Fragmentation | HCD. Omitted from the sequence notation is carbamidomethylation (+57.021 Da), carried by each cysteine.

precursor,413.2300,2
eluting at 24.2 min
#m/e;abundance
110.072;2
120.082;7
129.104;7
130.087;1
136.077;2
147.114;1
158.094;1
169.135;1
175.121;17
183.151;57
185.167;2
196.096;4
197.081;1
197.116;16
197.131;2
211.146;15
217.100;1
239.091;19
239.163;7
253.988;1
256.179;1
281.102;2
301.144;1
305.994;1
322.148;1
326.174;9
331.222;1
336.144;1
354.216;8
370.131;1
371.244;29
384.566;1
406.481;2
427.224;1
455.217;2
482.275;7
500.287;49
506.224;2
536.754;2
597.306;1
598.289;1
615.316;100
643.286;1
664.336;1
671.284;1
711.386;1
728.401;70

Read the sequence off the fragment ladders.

Given a precursor m/z of 413.2300 and a charge of 2+, the neutral mass equals 824.445 Da.

The y series is read from the C-terminus and starts from water plus a proton (19.018):
y1 175.121: +156.103 = R
y3 371.244: +196.123 = maybe P + V; order not shown
y4 500.287: +129.043 = E
y5 615.316: +115.029 = D
y6 728.401: +113.085 = L/I
Last y ion to MH+: 97.05 = P

b ladder, starting at 1.007 for a proton, read from the N-terminus:
b2 211.146: +210.139 = maybe L/I + P; order not shown
b3 326.174: +115.028 = D
b4 455.217: +129.043 = E
End of the b ladder to MH+ - H2O: 352.23 = residues not identified by this step

Partial sequence: PLDE[196.123 Da]R. Leu and Ile weigh the same, so both are written L.

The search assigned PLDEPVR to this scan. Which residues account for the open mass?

Gap 196.123 -> PV (196.121)
Total: 824.439 Da calculated, 824.445 Da from the precursor.

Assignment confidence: very strong, 99%
Assigned peaks:
y5 615.316
y6 728.401
a2 183.151
y4 500.287
y3 371.244
y1 175.121
b2 211.146
b3 326.174
y3-NH3 354.216
y4-H2O 482.275
b4 455.217
int(PV) 197.131
int(PV-CO) 169.135
y1-NH3 158.094
y5-NH3 598.289
y5-H2O 597.306
a4 427.224
y2-H2O 256.179